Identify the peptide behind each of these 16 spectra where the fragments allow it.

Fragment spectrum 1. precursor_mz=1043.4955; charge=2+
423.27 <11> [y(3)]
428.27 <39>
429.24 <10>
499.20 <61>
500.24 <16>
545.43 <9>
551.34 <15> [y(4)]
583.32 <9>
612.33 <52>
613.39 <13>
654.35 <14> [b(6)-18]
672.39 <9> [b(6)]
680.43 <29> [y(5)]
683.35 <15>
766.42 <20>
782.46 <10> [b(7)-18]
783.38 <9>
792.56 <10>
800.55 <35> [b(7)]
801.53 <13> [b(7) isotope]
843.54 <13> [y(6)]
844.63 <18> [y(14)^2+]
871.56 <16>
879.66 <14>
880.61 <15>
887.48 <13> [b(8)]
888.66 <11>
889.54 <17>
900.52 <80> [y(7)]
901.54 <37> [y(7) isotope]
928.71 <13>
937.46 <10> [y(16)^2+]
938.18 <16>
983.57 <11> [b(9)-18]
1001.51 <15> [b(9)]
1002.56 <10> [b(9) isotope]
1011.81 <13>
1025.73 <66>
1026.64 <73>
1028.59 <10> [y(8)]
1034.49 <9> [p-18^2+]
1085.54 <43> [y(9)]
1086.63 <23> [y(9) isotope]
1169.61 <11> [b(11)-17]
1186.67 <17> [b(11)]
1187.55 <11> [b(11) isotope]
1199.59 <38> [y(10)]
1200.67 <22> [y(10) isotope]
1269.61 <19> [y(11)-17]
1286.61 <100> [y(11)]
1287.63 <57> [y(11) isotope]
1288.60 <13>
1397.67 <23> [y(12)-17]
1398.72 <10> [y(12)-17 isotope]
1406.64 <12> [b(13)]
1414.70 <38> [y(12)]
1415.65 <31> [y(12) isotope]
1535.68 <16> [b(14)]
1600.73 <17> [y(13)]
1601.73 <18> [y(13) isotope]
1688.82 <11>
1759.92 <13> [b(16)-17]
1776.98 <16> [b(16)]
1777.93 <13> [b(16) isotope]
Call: VLDASWQSNGQGYEQLYK - 0.99
Molecular formula: C93H136N24O31
Precursor mass error: -1.9 ppm
Bonds covered: 14 of 17

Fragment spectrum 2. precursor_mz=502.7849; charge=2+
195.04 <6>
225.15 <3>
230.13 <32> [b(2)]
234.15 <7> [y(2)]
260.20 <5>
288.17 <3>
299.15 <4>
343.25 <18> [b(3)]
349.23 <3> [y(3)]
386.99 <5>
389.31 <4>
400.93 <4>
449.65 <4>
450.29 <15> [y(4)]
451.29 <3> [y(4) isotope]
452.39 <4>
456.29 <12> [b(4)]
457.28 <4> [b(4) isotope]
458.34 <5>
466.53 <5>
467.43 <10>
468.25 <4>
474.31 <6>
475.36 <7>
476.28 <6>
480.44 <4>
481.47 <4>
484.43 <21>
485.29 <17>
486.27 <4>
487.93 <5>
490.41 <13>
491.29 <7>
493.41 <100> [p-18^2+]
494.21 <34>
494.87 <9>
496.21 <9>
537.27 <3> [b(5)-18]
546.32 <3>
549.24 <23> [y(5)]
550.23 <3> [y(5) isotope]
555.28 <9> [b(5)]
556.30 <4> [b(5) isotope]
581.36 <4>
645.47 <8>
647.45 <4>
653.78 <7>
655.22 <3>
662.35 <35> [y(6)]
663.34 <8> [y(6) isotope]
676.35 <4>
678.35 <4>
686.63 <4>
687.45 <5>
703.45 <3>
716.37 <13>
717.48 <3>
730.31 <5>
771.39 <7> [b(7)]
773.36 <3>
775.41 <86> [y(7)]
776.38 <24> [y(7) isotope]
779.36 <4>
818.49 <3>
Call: TQLLVTDSK - 0.99
Molecular formula: C43H77N11O16
Precursor mass error: +0.3 ppm
Bonds covered: 6 of 8

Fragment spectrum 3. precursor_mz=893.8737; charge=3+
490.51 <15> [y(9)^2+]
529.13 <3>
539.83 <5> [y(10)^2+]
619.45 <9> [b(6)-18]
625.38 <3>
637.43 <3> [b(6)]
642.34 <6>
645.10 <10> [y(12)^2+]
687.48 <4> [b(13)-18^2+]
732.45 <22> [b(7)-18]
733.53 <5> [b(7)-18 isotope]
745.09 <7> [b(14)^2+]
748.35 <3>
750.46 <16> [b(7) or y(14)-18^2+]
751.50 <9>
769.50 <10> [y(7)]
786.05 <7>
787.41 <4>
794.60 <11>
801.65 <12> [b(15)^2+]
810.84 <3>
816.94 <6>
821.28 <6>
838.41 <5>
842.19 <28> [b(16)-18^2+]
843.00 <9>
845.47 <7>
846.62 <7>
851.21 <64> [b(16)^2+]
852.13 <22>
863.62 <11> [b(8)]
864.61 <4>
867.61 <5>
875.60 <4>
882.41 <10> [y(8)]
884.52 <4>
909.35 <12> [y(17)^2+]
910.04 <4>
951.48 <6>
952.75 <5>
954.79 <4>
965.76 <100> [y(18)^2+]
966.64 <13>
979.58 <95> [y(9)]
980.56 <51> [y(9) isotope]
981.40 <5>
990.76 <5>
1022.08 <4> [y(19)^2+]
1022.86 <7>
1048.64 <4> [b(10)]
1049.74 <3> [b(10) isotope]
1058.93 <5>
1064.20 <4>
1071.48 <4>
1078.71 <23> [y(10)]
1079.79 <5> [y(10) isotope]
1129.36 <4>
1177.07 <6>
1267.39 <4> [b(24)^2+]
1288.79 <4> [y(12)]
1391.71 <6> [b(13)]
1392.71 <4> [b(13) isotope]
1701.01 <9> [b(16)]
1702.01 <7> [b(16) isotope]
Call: ITLPVLLLNANNDPLVPLPLLEIGK - 0.90
Molecular formula: C126H215N29O34
Precursor mass error: +0.2 ppm
Bonds covered: 11 of 24

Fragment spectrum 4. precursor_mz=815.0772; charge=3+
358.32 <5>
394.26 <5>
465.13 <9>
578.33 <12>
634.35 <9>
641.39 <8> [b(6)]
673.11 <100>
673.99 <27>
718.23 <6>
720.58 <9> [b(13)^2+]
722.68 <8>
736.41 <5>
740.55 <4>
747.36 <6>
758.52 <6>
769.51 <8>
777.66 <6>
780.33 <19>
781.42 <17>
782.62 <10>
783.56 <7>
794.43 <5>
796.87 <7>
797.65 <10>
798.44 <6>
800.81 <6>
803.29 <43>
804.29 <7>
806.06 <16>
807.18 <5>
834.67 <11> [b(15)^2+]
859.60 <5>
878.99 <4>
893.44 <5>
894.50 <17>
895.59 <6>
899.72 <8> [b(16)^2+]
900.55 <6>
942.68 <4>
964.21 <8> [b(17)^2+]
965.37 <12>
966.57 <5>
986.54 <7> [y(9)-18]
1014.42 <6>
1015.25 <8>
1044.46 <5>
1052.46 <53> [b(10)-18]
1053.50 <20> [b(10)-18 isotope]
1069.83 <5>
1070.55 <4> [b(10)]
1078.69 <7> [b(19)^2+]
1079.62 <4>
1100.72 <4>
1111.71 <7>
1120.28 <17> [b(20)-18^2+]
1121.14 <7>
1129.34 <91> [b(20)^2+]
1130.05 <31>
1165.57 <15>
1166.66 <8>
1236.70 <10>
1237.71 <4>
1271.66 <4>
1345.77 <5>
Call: ENLGQVQTSLQQLDLMQTQTPA - 0.60

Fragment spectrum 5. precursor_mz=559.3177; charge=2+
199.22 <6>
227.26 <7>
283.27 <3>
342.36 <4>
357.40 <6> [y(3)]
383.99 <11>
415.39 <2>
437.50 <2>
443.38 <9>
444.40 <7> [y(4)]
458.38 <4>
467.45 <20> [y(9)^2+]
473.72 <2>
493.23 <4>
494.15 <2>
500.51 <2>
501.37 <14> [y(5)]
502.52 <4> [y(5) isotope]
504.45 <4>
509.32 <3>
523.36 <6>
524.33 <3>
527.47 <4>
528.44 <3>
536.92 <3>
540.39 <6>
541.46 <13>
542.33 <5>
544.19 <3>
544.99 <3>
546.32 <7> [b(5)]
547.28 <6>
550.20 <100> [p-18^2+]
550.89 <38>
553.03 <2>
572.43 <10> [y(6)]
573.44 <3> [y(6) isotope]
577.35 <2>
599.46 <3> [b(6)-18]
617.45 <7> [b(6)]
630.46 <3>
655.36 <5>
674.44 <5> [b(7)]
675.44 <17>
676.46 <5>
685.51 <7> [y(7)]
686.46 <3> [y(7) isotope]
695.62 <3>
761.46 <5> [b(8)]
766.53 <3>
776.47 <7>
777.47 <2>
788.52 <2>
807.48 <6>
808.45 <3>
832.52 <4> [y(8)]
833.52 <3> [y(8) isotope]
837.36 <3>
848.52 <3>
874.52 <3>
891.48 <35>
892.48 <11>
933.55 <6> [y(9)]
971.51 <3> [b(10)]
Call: ALTM(ox)IAGSPLK - 0.99
Molecular formula: C49H88N12O15S
Precursor mass error: -0.4 ppm
Bonds covered: 8 of 10

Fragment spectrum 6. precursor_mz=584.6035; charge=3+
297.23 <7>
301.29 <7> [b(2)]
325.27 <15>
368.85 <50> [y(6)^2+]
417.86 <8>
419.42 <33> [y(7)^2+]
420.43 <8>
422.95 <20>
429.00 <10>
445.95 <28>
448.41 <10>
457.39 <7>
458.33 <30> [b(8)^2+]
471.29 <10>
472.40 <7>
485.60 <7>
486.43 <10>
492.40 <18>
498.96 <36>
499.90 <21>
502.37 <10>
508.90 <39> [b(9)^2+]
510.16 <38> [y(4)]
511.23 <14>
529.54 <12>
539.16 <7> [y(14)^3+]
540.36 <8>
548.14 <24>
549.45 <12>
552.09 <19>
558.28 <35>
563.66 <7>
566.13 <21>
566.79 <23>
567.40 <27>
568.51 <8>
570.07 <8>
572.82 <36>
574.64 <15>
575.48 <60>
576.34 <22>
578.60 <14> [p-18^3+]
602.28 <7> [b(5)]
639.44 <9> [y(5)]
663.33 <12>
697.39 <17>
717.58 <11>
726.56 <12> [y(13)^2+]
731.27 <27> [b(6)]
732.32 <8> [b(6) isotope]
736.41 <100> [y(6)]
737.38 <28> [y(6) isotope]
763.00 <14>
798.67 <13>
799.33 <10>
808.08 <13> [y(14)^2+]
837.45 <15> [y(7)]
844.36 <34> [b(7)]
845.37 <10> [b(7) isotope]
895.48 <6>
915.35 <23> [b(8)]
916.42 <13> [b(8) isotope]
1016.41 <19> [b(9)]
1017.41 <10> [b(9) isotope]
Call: HYEGDEIATPEPTHR - 0.99
Molecular formula: C75H110N22O27
Precursor mass error: -1.4 ppm
Bonds covered: 9 of 14

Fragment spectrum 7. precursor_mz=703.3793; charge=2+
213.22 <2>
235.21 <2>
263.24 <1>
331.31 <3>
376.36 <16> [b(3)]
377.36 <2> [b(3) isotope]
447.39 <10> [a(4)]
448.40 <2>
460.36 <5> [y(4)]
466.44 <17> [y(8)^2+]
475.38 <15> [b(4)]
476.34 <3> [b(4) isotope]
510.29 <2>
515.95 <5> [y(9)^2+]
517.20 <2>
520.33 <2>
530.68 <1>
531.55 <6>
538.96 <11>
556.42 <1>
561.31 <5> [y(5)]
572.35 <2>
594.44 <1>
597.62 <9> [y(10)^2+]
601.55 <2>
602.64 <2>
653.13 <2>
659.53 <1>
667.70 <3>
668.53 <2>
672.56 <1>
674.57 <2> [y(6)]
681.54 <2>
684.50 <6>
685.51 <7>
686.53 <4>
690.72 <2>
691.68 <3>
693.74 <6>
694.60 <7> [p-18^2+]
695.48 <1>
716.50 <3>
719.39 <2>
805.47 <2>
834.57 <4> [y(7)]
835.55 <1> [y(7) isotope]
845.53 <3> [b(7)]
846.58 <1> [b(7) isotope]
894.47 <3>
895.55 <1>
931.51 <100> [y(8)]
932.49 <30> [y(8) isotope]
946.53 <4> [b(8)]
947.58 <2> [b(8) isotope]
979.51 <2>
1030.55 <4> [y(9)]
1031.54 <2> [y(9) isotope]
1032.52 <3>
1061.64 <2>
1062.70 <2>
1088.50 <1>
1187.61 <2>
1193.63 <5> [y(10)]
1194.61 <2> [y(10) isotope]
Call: LVYVPC(cam)ITPTSR - 0.99
Molecular formula: C63H104N16O18S
Precursor mass error: +0.4 ppm
Bonds covered: 7 of 11

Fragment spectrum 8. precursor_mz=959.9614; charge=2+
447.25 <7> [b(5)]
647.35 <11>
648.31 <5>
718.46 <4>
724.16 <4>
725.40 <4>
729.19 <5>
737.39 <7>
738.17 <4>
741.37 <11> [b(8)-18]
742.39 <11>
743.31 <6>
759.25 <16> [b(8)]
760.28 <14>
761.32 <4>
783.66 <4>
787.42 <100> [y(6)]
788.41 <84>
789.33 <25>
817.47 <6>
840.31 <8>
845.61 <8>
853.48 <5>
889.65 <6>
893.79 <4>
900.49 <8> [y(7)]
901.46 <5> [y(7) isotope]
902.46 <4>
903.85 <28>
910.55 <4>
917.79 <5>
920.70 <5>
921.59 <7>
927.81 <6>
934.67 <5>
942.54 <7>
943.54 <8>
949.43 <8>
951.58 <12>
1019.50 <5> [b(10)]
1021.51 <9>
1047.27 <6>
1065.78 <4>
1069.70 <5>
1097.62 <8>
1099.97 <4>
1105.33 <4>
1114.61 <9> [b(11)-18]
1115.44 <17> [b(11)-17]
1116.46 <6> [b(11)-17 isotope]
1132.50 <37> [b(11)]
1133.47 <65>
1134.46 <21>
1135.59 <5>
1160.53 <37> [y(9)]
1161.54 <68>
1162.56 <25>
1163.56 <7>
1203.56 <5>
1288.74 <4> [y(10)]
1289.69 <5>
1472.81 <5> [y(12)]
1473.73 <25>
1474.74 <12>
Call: AASGC(cam)PSQPYIPSELWR - 0.90
Molecular formula: C85H127N23O26S
Precursor mass error: +2.0 ppm
Bonds covered: 5 of 16

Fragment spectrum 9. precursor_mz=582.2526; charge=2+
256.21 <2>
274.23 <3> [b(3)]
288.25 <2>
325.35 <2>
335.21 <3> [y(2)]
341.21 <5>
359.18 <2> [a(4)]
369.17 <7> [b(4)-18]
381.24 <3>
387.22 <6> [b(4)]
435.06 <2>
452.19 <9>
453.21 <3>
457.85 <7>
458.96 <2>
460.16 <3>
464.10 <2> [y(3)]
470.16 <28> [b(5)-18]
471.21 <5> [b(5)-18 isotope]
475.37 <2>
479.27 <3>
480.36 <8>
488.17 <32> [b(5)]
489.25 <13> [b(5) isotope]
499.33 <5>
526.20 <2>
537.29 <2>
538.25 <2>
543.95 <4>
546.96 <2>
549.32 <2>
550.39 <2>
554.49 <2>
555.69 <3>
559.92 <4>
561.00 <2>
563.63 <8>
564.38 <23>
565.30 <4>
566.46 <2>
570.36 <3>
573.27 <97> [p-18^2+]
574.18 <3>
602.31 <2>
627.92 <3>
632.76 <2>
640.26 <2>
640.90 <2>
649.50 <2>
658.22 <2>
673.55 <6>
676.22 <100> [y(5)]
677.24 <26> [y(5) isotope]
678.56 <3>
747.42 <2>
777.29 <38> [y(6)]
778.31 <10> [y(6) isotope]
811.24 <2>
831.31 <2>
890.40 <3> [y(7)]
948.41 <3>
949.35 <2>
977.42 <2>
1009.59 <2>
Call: ADSLTPDEC(cam)R - 0.99
Molecular formula: C45H74N14O20S
Precursor mass error: -1.6 ppm
Bonds covered: 5 of 9

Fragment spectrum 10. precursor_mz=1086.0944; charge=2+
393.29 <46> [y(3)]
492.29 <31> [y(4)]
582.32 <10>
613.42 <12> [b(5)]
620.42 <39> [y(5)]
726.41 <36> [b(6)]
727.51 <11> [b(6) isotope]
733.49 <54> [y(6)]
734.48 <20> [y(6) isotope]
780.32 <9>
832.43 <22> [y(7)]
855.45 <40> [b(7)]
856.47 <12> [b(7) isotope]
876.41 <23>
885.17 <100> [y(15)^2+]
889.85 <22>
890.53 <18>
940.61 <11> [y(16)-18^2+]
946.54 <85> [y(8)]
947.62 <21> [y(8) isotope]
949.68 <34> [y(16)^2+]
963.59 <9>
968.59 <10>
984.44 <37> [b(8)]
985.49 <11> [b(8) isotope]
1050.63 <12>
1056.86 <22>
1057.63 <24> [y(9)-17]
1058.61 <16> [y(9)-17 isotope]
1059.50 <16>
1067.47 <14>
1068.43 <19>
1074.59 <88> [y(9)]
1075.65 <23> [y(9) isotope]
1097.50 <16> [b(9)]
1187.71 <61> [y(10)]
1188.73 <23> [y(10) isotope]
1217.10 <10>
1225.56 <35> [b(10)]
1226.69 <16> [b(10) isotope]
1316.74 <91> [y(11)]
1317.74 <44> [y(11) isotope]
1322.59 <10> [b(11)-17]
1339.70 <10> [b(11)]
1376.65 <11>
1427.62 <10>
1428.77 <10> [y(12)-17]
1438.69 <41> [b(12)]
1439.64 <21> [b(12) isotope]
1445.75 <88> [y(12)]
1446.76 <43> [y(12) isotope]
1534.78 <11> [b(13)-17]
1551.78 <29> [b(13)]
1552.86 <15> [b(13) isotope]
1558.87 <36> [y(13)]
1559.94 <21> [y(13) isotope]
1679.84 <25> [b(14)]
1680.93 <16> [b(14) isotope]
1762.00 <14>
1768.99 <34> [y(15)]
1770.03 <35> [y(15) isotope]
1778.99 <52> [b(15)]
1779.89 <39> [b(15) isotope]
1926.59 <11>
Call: LC(cam)EPLLEEIQNVLQVFVK - 0.99
Molecular formula: C99H163N23O29S
Precursor mass error: +1.6 ppm
Bonds covered: 13 of 17

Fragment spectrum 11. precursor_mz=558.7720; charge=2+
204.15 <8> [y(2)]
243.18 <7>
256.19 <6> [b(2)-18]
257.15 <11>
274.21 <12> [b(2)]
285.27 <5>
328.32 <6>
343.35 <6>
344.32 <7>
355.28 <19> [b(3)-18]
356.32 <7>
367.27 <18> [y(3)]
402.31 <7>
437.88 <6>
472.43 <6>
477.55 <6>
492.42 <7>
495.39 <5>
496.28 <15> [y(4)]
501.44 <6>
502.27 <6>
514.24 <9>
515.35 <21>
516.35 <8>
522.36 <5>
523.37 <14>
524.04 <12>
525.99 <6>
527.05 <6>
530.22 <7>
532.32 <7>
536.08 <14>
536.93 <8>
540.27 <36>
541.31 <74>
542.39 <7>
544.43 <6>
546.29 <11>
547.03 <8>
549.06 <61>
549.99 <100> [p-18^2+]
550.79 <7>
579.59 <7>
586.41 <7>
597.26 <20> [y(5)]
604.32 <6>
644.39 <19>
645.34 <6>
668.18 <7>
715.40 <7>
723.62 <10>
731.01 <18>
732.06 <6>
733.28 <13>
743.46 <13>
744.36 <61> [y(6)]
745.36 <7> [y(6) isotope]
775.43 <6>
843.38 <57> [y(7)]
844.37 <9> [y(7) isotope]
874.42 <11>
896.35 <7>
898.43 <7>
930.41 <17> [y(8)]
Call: WSVFTEYGK - 0.99
Molecular formula: C54H73N11O15
Precursor mass error: +0.6 ppm
Bonds covered: 7 of 8

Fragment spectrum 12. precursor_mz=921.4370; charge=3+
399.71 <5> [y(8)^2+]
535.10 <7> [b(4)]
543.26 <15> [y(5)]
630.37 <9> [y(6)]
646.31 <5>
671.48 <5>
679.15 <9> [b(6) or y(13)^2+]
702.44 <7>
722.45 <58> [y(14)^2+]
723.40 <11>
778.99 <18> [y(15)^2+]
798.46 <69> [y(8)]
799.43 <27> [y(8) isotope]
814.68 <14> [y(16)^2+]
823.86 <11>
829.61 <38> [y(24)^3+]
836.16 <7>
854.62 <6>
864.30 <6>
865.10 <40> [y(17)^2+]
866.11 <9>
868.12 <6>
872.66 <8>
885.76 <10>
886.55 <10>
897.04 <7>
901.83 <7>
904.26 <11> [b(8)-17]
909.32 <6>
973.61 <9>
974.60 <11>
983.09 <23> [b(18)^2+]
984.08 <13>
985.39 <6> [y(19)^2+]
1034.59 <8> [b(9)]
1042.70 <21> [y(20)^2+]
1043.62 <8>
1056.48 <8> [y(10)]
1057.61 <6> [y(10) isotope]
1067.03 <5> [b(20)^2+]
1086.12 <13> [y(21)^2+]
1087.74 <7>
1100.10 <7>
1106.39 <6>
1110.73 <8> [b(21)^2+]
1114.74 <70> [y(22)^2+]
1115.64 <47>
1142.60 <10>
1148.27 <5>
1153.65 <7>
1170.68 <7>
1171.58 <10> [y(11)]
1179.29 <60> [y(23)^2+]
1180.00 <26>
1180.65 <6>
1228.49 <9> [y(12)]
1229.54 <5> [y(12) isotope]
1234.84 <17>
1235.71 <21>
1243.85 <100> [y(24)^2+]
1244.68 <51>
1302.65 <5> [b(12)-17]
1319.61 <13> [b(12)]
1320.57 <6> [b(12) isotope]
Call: YIEEGSNQITAISKGDEEPASPEAAR - 0.90
Molecular formula: C116H184N32O46
Precursor mass error: -5.5 ppm
Bonds covered: 16 of 25

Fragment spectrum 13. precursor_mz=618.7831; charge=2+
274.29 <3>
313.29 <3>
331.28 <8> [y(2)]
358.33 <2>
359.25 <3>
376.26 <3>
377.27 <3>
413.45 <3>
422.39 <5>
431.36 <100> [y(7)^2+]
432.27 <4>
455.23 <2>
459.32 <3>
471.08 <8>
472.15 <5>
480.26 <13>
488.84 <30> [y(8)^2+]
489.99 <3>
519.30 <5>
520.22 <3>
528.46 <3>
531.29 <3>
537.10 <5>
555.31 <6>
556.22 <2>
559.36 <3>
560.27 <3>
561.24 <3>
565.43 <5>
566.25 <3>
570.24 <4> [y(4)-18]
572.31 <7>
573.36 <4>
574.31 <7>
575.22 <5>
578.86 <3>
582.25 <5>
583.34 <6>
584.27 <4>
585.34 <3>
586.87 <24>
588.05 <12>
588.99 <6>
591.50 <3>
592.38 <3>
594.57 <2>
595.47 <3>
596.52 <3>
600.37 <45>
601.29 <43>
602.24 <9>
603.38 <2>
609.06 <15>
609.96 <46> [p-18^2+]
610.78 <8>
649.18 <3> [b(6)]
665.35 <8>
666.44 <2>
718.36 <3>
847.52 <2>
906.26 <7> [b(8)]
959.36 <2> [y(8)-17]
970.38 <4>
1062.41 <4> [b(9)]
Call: YPDGSEQERR - 0.99
Molecular formula: C50H77N17O20
Precursor mass error: -1.2 ppm
Bonds covered: 5 of 9

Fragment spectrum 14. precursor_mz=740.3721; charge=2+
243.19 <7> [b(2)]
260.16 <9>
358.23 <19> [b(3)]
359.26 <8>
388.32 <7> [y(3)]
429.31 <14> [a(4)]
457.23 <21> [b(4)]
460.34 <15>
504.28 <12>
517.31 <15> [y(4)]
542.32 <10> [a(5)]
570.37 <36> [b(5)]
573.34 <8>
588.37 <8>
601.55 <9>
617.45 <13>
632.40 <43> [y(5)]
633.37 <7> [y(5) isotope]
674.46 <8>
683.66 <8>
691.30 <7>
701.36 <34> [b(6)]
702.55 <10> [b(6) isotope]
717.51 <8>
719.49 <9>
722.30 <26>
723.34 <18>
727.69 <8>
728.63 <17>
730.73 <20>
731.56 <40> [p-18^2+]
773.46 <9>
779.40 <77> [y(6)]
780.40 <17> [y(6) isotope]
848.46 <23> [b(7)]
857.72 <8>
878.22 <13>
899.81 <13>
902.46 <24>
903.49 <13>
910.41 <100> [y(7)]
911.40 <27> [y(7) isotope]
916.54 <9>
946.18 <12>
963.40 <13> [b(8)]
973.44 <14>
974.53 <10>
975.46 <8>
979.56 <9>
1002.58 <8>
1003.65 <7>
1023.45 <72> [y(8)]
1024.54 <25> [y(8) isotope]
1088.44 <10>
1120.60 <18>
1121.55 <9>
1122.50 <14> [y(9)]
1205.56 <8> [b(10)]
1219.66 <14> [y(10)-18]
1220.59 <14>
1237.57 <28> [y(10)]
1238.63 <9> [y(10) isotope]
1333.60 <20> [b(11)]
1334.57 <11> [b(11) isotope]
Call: IEDVLMFDELQK - 0.99
Molecular formula: C66H106N14O22S
Precursor mass error: -2.0 ppm
Bonds covered: 10 of 11

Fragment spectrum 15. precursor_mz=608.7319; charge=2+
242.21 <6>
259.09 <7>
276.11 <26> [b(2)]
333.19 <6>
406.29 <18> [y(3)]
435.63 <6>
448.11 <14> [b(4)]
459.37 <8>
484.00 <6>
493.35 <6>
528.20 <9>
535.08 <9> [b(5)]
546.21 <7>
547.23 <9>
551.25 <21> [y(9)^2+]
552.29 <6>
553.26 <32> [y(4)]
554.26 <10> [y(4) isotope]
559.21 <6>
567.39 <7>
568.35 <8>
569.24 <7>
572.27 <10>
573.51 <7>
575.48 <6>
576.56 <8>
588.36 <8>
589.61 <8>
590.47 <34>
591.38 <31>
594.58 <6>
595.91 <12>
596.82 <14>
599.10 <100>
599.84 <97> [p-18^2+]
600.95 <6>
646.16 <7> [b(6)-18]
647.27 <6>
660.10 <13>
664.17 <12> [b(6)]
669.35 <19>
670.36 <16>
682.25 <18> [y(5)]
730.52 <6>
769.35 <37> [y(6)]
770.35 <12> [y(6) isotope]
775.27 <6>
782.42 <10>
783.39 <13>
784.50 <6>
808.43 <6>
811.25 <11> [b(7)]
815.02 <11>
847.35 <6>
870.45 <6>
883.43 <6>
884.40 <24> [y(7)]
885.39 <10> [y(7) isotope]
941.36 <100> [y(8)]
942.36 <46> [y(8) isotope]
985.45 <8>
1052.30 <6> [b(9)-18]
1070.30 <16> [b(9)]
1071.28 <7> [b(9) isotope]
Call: DC(cam)GDSEFC(cam)VK - 0.99
Molecular formula: C48H73N13O20S2
Precursor mass error: -3.6 ppm
Bonds covered: 8 of 9

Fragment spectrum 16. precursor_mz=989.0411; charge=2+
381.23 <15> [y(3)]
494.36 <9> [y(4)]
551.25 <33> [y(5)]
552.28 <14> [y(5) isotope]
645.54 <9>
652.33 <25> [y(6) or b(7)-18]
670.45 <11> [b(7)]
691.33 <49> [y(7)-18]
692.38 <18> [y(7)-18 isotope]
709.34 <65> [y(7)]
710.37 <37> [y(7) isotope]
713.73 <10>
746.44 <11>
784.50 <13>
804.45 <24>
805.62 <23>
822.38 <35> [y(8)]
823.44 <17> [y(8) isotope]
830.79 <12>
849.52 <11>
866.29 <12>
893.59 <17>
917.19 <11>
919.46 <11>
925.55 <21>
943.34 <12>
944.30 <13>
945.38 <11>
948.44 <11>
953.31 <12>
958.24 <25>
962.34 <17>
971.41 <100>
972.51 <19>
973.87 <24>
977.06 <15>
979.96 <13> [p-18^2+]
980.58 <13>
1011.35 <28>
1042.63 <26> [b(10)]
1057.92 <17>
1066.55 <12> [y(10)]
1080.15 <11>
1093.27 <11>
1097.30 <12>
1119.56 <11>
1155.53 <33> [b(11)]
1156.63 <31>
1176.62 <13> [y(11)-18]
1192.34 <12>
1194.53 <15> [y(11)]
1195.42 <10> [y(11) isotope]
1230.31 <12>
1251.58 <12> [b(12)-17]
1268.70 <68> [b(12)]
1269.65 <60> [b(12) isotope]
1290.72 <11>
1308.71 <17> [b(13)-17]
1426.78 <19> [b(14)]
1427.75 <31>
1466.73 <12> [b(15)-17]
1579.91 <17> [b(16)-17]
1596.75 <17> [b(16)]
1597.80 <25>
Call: DLLASGILQMILGTGISM(ox)K - 0.99
Molecular formula: C86H153N21O27S2
Precursor mass error: -0.5 ppm
Bonds covered: 9 of 18

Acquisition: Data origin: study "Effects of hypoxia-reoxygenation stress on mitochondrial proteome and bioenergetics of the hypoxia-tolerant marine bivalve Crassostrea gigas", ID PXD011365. The sample was sourced from Magallana gigas. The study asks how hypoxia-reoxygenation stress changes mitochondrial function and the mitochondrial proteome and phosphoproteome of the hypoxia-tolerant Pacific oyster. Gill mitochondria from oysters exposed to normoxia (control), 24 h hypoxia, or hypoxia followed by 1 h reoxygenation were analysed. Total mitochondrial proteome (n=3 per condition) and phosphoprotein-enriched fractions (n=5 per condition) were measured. The protease here was trypsin. Low-resolution MS/MS; allow 0.5 m/z on fragment masses.